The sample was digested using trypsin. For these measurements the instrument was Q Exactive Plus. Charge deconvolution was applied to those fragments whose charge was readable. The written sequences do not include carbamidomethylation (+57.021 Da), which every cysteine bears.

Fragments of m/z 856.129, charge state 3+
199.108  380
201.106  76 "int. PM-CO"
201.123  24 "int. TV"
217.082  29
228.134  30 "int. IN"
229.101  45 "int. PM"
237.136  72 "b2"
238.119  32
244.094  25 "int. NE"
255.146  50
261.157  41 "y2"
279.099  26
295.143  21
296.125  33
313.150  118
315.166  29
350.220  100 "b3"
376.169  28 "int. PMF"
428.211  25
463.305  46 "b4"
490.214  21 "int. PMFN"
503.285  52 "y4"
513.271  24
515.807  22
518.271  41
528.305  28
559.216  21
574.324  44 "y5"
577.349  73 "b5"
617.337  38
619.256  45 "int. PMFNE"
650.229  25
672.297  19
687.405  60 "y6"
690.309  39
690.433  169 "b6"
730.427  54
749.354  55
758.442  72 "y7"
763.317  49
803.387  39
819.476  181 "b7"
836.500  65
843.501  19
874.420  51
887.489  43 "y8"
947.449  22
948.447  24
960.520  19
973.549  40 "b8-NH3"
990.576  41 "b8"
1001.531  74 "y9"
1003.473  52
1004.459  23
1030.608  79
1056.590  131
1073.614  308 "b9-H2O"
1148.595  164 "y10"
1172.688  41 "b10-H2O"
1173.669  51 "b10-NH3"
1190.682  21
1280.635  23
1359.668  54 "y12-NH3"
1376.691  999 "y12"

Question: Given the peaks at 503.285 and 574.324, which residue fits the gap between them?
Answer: The step is 71.039; alanine (A) has residue mass 71.037 and matches it.

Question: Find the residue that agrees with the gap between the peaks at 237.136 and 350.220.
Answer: gap=113.084; residue=leucine or isoleucine (L/I); residue mass=113.084

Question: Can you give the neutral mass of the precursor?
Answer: In daltons, 2565.365, from (m/z − 1.00728) × 3.

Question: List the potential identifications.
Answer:
1. VHIINLEK[Carbamyl]TVPMFNEALAELNK 90%

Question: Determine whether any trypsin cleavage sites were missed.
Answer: None present.

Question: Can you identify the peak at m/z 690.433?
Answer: m/z 690.433 represents b6, namely the first 6 residues (VHIINL), charge 1+.